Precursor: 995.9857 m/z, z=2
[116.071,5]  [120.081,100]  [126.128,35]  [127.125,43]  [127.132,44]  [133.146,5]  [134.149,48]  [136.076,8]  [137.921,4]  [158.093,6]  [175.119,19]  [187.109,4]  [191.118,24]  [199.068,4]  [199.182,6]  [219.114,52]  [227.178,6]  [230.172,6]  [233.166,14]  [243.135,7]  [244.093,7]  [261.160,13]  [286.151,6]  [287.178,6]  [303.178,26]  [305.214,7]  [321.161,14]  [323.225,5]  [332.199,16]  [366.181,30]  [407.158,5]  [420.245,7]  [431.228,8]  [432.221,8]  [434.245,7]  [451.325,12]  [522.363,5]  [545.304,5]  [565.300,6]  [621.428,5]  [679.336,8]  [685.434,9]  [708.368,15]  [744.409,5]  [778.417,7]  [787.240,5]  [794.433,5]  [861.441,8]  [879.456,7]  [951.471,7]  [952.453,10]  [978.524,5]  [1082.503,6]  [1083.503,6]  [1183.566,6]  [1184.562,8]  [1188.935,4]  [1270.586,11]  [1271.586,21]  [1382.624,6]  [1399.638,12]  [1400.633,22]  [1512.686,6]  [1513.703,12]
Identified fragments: 120.081 F immonium, 136.076 Y immonium, 158.093 y1-NH3, 175.119 y1, 191.118 a2, 219.114 b2, 233.166 int. FL-CO, 243.135 int. LE, 244.093 int. NE, 261.160 int. FL, 286.151 y2-NH3, 303.178 y2, 332.199 int. AFL, 366.181 b3, 407.158 int. NEY, 432.221 y3, 545.304 y4, 708.368 y5, 1082.503 y8, 1083.503 y8 M+1, 1270.586 y10, 1512.686 y12
Candidate: FAFLLESTMNEYIEQR, probability 99%
Precursor mass error: +3.1 ppm
Bond coverage: 10 of 15
Precursor neutral mass: 1989.957 Da
Residues the ladder does not order: F1-A2, L5-E6, S7-T8, M9-E11

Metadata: Organism: Mus musculus. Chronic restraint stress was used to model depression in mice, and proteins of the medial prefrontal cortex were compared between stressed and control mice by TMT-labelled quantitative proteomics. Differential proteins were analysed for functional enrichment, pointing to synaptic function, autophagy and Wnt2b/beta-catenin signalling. Conditions of this sample: material: medial prefrontal cortex. Protease used: trypsin. Data acquired on Orbitrap Fusion Lumos.